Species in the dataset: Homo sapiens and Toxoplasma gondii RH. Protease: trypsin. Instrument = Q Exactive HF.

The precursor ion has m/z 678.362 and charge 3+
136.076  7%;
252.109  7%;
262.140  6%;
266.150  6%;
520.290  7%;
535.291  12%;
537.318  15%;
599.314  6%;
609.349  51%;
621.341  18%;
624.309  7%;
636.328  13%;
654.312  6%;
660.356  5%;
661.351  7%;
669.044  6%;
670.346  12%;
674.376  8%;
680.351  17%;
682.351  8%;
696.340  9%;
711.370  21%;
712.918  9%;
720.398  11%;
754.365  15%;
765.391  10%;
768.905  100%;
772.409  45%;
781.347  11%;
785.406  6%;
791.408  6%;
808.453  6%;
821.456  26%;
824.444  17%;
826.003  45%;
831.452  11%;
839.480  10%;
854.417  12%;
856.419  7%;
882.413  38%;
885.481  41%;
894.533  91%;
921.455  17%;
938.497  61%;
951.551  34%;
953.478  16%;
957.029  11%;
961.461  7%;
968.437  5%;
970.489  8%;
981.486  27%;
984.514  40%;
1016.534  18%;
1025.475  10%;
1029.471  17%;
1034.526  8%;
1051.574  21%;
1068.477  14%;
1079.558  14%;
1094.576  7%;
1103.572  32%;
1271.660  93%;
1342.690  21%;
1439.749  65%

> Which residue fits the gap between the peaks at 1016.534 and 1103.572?
The separation is 87.038, consistent with serine (S) at residue mass 87.032.

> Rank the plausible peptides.
VQPTAPPAPASMLYPSLHR
Confidence: 99%
Other possibilities: -

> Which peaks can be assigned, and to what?
136.08 Y immonium | 266.15 int. APP | 535.29 int. PTAPPA | 609.35 y_5 | 636.33 y_11++ | 711.37 y_13-H2O++ | 768.91 y_14++ | 772.41 y_6 | 885.48 y_7 | 921.46 b_18-NH3++ | 1016.53 y_8 | 1103.57 y_9 | 1271.66 y_11 | 1342.69 y_12 | 1439.75 y_13

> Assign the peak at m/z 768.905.
m/z 768.905 is due to y_14++, that is, the last 14 residues (PPAPASMLYPSLHR), charge 2+.

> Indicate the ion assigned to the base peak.
At m/z 768.905: y_14++, corresponding to the last 14 residues (PPAPASMLYPSLHR), charge 2+.

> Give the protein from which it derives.
Dense granule protein GRA14 (BN1205_091840, B6KF82, Toxoplasma gondii), residues 382 to 400.